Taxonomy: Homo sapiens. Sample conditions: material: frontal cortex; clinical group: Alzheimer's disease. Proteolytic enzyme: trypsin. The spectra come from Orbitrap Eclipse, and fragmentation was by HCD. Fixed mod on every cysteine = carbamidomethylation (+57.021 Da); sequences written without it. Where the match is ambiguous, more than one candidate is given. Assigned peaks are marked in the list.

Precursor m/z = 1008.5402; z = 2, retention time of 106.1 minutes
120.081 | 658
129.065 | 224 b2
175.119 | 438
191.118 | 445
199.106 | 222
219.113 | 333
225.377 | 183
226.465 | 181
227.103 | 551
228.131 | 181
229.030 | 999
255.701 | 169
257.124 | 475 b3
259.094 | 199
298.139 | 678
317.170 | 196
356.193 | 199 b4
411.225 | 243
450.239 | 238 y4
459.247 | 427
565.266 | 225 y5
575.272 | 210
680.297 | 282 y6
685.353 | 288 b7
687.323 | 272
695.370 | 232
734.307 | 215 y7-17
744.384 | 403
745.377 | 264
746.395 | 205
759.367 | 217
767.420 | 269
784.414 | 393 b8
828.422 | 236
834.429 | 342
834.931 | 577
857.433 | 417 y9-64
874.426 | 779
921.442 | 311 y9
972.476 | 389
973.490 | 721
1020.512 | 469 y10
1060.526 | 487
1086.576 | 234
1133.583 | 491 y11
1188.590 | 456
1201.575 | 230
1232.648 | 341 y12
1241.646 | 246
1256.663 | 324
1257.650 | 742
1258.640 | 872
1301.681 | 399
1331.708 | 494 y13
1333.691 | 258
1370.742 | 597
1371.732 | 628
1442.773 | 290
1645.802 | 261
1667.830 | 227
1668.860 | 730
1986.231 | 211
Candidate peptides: {"GAQVTDIVVLVVAADDGVM[Oxidation]K": "firm"}
Molecular formula: C87H150N22O30S | Theoretical neutral mass: 2015.0609 Da | Precursor mass error: +2.5 ppm | Backbone bonds with an ion: 11 of 19 | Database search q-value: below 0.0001